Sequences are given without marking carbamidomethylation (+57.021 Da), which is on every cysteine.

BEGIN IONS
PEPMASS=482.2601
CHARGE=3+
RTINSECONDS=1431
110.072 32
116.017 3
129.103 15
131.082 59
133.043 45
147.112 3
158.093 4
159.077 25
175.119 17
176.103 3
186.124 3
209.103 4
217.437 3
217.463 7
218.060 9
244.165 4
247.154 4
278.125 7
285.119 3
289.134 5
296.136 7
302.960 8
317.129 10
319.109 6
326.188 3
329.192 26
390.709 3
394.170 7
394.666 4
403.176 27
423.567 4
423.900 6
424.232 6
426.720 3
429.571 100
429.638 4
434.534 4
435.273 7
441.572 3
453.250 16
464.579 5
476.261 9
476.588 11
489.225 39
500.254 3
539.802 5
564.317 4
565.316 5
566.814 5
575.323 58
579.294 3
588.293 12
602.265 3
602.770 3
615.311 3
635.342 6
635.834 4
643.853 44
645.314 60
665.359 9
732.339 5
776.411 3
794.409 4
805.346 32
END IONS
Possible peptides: {"SAHARKETEFLR": "high, 99%"}
Molecular formula: C62H101N21O19; Monoisotopic mass: 1443.7583 Da; Protein match: Serine/threonine-protein kinase 38 (STK38, Q15208); Precursor neutral mass: 1443.758 Da; Residues whose order the peaks leave open: R5-K6
Ion assignments: 429.571 y10³⁺ | 131.082 a2 | 575.323 y9²⁺ | 643.853 y10²⁺ | 110.072 immonium H | 159.077 b2 | 175.119 y1 | 453.250 y11³⁺ | 476.588 precursor-NH3³⁺ | 665.359 y5 | 476.261 precursor-H2O³⁺ | 435.273 y3 | 278.125 b3-H2O | 296.136 b3 | 635.342 y10-NH3²⁺ | 539.802 y8²⁺ | 566.814 y9-NH3²⁺ | 635.834 b11²⁺ | 564.317 y4 | 158.093 y1-NH3 | 794.409 y6 | 390.709 b7²⁺ | 326.188 b6²⁺ | 579.294 b10²⁺
Looks chimeric with: SACGVCPGR, charge 2, m/z 482.21; its peaks: 319.109 b3 | 329.192 y3 | 489.225 y4 | 588.293 y5 | 645.314 y6 | 805.346 y7

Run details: Sample organism: Homo sapiens. Experimental condition: strain: HEK293; material: cells; extract: FLAG immunoprecipitation. The protein sample was treated with trypsin for digestion. Run on Q Exactive HF, fragmented with HCD.